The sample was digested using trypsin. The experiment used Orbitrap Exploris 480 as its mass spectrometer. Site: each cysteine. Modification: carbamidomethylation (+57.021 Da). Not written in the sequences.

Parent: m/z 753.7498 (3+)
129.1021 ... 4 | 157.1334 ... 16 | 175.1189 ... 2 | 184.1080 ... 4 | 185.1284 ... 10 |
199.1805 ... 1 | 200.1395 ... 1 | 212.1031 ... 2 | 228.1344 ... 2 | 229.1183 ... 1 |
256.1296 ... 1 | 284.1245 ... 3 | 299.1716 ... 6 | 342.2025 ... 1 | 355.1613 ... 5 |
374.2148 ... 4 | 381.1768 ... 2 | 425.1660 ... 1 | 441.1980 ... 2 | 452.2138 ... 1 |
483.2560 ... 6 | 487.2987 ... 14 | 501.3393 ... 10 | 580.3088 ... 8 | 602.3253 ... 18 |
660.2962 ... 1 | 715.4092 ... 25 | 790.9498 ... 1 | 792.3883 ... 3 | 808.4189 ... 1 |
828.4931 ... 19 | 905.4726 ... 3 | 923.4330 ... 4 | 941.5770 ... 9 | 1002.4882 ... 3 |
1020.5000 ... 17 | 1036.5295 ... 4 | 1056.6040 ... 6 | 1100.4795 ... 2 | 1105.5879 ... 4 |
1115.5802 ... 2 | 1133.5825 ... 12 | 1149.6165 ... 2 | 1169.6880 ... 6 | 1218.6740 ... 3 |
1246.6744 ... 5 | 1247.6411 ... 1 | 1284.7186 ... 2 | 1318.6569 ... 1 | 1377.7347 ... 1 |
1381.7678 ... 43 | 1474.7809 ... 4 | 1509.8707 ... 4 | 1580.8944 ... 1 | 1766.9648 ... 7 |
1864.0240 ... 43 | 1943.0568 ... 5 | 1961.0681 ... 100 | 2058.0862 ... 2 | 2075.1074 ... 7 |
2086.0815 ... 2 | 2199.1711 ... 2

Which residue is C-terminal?
That is arginine (R).

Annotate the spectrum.
1961.0681: y18+
1864.0240: y17+
1381.7678: y12+
715.4092: y6+
828.4931: y7+
602.3253: y5+
157.1334: a2+
487.2987: y4+
185.1284: b2+
941.5770: y8+
580.3088: internal PPGEAK
2075.1074: y19+
1766.9648: y16+
1056.6040: y9+
299.1716: b3+
483.2560: internal PGEAK
1169.6880: y10+
1943.0568: y18-H2O+
355.1613: internal PGEA
1509.8707: y13+
184.1080: internal NP-CO
374.2148: y3+
284.1245: internal PGE
175.1189: y1+
441.1980: internal PDLD
212.1031: internal NP
2058.0862: y19-NH3+
381.1768: internal PPGE
1284.7186: y11+
228.1344: internal IN
452.2138: internal PPGEA
1580.8944: y14+
200.1395: internal AK
229.1183: internal DL
1318.6569: b13+
790.9498: y14++
342.2025: internal LDI

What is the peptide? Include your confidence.
AINPPGEAKPDLDILLDLAQR - 0.99

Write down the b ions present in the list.
b2, b3 and b13.

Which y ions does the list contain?
y1, y3, y4, y5, y6, y7, y8, y9, y10, y11, y12, y13, y14, y16, y17, y18 and y19.

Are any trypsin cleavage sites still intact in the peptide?
No missed cleavages.

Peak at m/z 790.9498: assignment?
m/z 790.9498, ion y14++, the last 14 residues (AKPDLDILLDLAQR), charge 2+.